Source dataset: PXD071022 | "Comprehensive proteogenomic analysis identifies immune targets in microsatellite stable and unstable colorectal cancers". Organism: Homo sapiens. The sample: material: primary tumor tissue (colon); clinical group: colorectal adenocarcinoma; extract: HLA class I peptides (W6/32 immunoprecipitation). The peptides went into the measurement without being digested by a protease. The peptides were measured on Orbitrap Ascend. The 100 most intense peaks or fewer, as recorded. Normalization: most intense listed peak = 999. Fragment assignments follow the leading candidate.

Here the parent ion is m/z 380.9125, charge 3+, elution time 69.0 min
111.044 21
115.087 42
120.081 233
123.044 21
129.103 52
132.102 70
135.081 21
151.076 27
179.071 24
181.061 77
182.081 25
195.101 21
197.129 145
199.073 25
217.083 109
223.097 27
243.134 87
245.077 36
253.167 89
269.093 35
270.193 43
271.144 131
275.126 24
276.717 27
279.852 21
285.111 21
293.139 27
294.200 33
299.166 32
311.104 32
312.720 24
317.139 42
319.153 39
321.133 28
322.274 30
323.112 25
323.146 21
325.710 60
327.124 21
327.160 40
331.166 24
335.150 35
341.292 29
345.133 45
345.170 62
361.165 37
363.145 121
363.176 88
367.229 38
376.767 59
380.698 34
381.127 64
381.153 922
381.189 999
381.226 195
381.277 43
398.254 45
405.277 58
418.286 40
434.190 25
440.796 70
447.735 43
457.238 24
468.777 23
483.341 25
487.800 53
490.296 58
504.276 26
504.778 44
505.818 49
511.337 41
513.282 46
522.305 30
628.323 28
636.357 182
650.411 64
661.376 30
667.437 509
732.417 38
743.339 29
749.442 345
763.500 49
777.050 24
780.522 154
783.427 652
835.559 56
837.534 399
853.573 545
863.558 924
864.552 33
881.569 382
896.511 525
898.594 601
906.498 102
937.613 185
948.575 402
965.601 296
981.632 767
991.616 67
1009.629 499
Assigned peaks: y1 +L 132.102, b2 +LR 270.193, b3 +Q 398.254, b4 +L 511.337, b5 +R 667.437, b6 +L 780.522, b7 +T 881.569, b8 +Q 1009.629, y2-NH3 243.134, b2-NH3 253.167, b5-NH3 650.411, b5-NH3^2 325.710, b6-NH3 763.500, b7-H2O 863.558, b8-H2O 991.616, a4 483.341, a7 853.573, a8 981.632
Interpretation: LRQLRLTQL (high, 99%)
Modified residues: none
Formula: C50H93N17O13
Calculated monoisotopic mass: 1139.7139 Da
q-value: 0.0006
Source protein: Receptor tyrosine-protein kinase erbB-3 (ERBB3, P21860)
Observed mass: 1139.716 Da
Residues the ladder does not order: L1-R2